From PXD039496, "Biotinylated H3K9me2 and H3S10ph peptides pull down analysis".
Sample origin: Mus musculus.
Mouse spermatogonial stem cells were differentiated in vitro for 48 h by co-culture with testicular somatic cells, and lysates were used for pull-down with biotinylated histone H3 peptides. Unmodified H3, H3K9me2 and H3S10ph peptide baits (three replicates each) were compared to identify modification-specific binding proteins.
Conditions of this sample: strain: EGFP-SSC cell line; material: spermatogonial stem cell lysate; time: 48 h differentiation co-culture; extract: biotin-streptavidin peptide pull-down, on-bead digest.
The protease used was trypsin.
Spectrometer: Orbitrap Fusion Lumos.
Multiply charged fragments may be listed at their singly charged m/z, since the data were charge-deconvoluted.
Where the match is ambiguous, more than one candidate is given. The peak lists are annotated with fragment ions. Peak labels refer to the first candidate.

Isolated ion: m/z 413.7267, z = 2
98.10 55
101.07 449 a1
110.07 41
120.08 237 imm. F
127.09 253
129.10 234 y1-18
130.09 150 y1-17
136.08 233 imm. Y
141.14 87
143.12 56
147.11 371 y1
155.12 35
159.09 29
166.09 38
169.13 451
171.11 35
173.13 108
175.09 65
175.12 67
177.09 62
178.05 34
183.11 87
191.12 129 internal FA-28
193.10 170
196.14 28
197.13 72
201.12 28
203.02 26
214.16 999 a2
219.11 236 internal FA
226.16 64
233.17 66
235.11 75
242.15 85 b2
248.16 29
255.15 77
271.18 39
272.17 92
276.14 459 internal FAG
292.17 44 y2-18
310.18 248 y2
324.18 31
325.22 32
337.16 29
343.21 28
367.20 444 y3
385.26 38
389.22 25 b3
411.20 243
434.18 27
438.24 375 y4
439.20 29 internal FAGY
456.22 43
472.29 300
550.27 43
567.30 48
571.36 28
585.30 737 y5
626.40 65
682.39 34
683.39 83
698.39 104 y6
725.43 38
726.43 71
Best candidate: (+57.02)-AIFAGYK
Estimated confidence: very likely, 85%
Next best: something else - long shot, 15%
Precursor error: +0.4 ppm
Matched intensity: 62%
Backbone bonds with an ion: 6 of 6
Source protein: Large ribosomal subunit protein eL33 (Rpl35a, O55142)
Residues: 9-15
Organism: Mus musculus
Neutral mass: 825.439 Da